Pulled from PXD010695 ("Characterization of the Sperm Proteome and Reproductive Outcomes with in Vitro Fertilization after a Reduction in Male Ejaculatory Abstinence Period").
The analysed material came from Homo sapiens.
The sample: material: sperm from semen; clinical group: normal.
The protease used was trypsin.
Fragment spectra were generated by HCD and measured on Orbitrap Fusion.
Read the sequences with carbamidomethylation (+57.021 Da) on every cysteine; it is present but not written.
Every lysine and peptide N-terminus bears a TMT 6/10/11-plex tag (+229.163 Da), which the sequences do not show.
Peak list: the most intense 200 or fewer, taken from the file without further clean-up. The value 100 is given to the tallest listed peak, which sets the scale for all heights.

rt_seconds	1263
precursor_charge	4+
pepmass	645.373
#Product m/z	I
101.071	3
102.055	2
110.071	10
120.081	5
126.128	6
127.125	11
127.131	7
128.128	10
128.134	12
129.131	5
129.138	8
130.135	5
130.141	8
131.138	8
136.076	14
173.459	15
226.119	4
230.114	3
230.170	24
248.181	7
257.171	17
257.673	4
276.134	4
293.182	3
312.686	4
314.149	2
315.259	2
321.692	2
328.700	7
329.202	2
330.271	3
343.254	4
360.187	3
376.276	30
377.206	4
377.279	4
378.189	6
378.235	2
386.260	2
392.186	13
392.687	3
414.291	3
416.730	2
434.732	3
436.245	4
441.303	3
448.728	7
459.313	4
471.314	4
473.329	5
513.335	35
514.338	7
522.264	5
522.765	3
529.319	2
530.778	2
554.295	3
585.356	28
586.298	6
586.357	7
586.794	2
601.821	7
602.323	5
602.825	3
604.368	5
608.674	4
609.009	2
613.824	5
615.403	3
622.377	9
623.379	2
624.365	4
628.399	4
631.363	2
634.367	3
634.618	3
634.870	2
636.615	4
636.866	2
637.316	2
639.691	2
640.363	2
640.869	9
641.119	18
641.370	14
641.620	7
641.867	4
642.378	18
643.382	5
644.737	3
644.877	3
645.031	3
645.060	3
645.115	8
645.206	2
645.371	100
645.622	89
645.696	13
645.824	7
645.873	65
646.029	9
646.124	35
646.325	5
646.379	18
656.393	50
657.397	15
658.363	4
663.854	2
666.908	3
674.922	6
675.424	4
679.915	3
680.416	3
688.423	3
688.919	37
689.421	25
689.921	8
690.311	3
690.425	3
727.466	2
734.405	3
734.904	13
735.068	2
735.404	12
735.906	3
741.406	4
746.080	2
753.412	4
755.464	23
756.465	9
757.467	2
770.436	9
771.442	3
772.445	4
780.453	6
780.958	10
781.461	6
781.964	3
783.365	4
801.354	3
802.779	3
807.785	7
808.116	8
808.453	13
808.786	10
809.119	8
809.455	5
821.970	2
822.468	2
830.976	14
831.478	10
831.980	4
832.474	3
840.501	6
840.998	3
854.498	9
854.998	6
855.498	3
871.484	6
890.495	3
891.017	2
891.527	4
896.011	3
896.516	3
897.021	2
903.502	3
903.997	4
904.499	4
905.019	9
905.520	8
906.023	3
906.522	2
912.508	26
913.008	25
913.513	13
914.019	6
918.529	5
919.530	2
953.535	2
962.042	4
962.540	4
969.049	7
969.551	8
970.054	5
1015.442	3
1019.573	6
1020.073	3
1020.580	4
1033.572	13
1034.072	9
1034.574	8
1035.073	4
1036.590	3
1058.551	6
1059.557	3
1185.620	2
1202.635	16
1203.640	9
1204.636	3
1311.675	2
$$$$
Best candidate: LAGNAVYTKPSFTQEHK, firm, 99%
Theoretical neutral mass: 2577.4524 Da
Bonds covered: 15 of 16
Residues the ladder does not order: P10-S11
What each peak is: 376.276 -> y1, 513.335 -> y2, 257.171 -> y2++, 642.378 -> y3, 321.692 -> y3++, 770.436 -> y4, 871.484 -> y5, 436.245 -> y5++, 1202.635 -> y8, 601.821 -> y8++, 780.453 -> y9++, 830.976 -> y10++, 912.508 -> y11++, 608.674 -> y11+++, 962.042 -> y12++, 746.080 -> y16+++, 343.254 -> b1, 414.291 -> b2, 471.314 -> b3, 585.356 -> b4, 656.393 -> b5, 755.464 -> b6, 918.529 -> b7, 1019.573 -> b8, 688.919 -> b9++, 780.958 -> b11++, 854.498 -> b12++, 905.019 -> b13++, 969.049 -> b14++, 1033.572 -> b15++, 735.068 -> b16+++, 624.365 -> y3-H2O, 312.686 -> y3-H2O++, 753.412 -> y4-NH3, 377.206 -> y4-NH3++, 1185.620 -> y8-NH3, 821.970 -> y10-H2O++, 822.468 -> y10-NH3++, 903.502 -> y11-H2O++, 903.997 -> y11-NH3++, 953.535 -> y12-NH3++, 679.915 -> b9-H2O++, 772.445 -> b11-NH3++, 896.011 -> b13-H2O++, 315.259 -> a1, 628.399 -> a5, 727.466 -> a6, 640.869 -> parent-H2O++++, 641.119 -> parent-NH3++++, 645.371 -> parent++++, 230.114 -> internal-TQ, 441.303 -> internal-TK-H2O, 459.313 -> internal-TK, 604.368 -> internal-YTK-H2O, 622.377 -> internal-YTK, 689.421 -> internal-KPSF, 690.311 -> internal-PSFTQE, 101.071 -> immonium Q, 102.055 -> immonium E, 110.071 -> immonium H, 120.081 -> immonium F, 136.076 -> immonium Y, 230.170 -> cleaved tag, 126.128 -> tag reporter, 127.125 -> tag reporter, 127.131 -> tag reporter, 128.128 -> tag reporter, 128.134 -> tag reporter, 129.131 -> tag reporter, 129.138 -> tag reporter, 130.135 -> tag reporter, 130.141 -> tag reporter, 131.138 -> tag reporter, 257.673 -> y2++ isotope, 377.279 -> y1 isotope, 514.338 -> y2 isotope, 586.357 -> b4 isotope, 602.323 -> y8++ isotope, 602.825 -> y8++ 2nd isotope, 609.009 -> y11+++ isotope, 623.379 -> internal-YTK isotope, 641.370 -> parent-NH3++++ isotope, 641.620 -> parent-NH3++++ 2nd isotope, 641.867 -> parent-NH3++++ 3rd isotope, 643.382 -> y3 isotope, 645.622 -> parent++++ isotope, 645.873 -> parent++++ 2nd isotope, 646.124 -> parent++++ 3rd isotope, 657.397 -> b5 isotope, 680.416 -> b9-H2O++ isotope, 690.425 -> internal-KPSF isotope, 756.465 -> b6 isotope, 757.467 -> b6 2nd isotope, 771.442 -> y4 isotope, 781.461 -> b11++ isotope, 781.964 -> b11++ 2nd isotope, 831.478 -> y10++ isotope, 831.980 -> y10++ 2nd isotope, 832.474 -> y10++ 3rd isotope, 854.998 -> b12++ isotope, 855.498 -> b12++ 2nd isotope, 896.516 -> b13-H2O++ isotope, 897.021 -> b13-H2O++ 2nd isotope, 904.499 -> y11-NH3++ isotope, 905.520 -> b13++ isotope, 906.023 -> b13++ 2nd isotope, 906.522 -> b13++ 3rd isotope, 913.008 -> y11++ isotope, 913.513 -> y11++ 2nd isotope, 914.019 -> y11++ 3rd isotope, 919.530 -> b7 isotope, 962.540 -> y12++ isotope, 969.551 -> b14++ isotope, 970.054 -> b14++ 2nd isotope, 1020.580 -> b8 isotope, 1034.072 -> b15++ isotope, 1034.574 -> b15++ 2nd isotope, 1035.073 -> b15++ 3rd isotope, 1203.640 -> y8 isotope, 1204.636 -> y8 2nd isotope